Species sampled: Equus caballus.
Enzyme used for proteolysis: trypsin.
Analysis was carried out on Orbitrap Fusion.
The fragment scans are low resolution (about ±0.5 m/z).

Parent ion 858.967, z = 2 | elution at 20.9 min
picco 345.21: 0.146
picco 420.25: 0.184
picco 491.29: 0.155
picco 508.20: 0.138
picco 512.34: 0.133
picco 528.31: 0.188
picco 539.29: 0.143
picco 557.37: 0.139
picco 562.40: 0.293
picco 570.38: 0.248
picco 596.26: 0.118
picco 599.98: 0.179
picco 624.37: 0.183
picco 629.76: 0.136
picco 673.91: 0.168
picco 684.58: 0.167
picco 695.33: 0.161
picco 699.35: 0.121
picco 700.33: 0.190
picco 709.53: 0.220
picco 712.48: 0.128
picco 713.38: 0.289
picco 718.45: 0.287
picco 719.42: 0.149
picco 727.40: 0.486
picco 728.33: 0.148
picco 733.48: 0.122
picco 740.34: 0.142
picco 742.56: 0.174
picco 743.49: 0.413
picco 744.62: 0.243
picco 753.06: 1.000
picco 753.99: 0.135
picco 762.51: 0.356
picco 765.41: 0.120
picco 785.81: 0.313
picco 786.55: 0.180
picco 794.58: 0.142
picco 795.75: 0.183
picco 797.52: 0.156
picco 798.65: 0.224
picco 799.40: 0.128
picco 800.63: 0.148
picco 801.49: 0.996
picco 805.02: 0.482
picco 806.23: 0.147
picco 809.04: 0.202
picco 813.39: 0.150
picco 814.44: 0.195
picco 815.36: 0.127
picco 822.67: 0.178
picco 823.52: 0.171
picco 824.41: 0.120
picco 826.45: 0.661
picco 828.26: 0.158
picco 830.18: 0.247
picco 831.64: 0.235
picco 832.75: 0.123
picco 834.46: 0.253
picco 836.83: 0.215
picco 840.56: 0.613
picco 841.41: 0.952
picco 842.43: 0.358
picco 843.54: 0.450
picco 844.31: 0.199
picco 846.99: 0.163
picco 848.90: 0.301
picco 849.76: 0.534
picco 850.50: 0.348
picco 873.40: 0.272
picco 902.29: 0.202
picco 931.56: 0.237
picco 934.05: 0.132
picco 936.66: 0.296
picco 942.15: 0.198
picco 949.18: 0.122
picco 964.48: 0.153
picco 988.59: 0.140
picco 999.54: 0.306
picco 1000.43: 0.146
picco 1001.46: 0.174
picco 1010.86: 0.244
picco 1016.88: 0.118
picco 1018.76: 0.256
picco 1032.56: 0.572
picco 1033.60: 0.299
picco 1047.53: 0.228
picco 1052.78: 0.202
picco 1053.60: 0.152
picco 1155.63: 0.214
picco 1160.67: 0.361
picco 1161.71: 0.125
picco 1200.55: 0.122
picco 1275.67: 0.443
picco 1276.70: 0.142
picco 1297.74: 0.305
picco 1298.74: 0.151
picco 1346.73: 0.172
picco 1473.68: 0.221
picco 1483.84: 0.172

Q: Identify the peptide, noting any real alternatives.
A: VLSAADKTNVK(+27.99)AAWSK
Confidence in the match: very likely, 90%

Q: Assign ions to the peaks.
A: 420.25 = y_3 | 491.29 = y_4 | 539.29 = b_6-H2O | 557.37 = b_6 | 562.40 = y_5 | 673.91 = y_12++ | 709.53 = y_13++ | 718.45 = y_6 | 719.42 = y_6 13C | 753.06 = y_14++ | 786.55 = b_8 | 849.76 = p-H2O++ | 931.56 = y_8 | 999.54 = b_10 | 1000.43 = b_10 13C | 1032.56 = y_9 | 1033.60 = y_9 13C | 1155.63 = b_11 | 1160.67 = y_10 | 1161.71 = y_10 13C | 1275.67 = y_11 | 1276.70 = y_11 13C | 1297.74 = b_13 | 1298.74 = b_13 13C | 1346.73 = y_12 | 1483.84 = b_14

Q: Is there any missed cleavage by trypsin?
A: Yes; the enzyme missed 1, after K7.